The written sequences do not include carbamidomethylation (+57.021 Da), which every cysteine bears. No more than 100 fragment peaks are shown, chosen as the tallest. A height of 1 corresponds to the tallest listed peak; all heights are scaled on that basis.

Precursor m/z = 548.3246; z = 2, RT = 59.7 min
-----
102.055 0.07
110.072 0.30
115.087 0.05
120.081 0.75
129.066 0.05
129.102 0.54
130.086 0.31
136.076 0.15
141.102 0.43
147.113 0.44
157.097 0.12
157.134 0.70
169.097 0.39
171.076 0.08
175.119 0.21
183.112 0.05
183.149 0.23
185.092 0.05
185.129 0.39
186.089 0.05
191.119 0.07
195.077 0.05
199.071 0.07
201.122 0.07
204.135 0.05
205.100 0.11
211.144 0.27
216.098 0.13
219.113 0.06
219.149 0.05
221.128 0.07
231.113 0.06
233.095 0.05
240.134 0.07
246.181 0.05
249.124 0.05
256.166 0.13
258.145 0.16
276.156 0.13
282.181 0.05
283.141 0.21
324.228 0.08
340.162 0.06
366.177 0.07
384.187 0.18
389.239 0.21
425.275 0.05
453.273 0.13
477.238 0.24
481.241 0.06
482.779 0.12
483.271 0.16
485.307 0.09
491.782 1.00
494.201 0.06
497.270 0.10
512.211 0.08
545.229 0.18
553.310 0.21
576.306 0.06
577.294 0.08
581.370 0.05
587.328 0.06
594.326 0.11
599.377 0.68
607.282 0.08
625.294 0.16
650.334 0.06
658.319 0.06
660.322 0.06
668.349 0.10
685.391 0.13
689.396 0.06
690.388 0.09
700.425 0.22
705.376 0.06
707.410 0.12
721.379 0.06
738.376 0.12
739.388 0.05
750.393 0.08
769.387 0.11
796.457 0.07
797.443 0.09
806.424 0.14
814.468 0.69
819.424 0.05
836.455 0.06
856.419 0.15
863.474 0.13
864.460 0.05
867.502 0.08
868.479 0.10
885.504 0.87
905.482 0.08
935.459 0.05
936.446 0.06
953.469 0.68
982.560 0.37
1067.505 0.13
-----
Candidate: IPANTPILEK - 0.99
Modified residues: none
Theoretical neutral mass: 1094.6336 Da
Protein's organism: Helicobacter cinaedi
Neutral mass: 1094.635 Da
Order not shown by the fragments: none
Fragment ions: 102.06 imm E | 129.10 y(1)-H2O | 130.09 y(1)-NH3 | 141.10 internal-PA-CO | 147.11 y(1) | 169.10 internal-PA | 183.15 a(2) | 186.09 internal-AN | 211.14 b(2) | 216.10 internal-NT | 258.15 y(2)-H2O | 276.16 y(2) | 282.18 b(3) | 283.14 internal-PAN | 324.23 internal-PIL | 384.19 internal-PANT | 389.24 y(3) | 425.28 internal-TPIL | 453.27 internal-PILE | 481.24 internal-PANTP | 482.78 y(9)-H2O(2+) | 483.27 y(9)-NH3(2+) | 491.78 y(9)(2+) | 497.27 b(5) | 577.29 b(6)-NH3 | 581.37 y(5)-H2O | 594.33 b(6) | 599.38 y(5) | 689.40 b(7)-H2O | 690.39 b(7)-NH3 | 700.43 y(6) | 707.41 b(7) | 796.46 y(7)-H2O | 797.44 y(7)-NH3 | 814.47 y(7) | 867.50 y(8)-H2O | 868.48 y(8)-NH3 | 885.50 y(8) | 982.56 y(9)

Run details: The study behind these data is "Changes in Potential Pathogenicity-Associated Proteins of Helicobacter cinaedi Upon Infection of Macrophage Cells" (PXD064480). The sample was sourced from Helicobacter cinaedi CCUG 18818 = ATCC BAA-847. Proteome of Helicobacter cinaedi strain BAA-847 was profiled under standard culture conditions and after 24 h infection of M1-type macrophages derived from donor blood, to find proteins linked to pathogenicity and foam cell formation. The sample: strain: ATCC BAA-847. Enzyme used for proteolysis: trypsin. Instrument for these spectra: Q Exactive HF.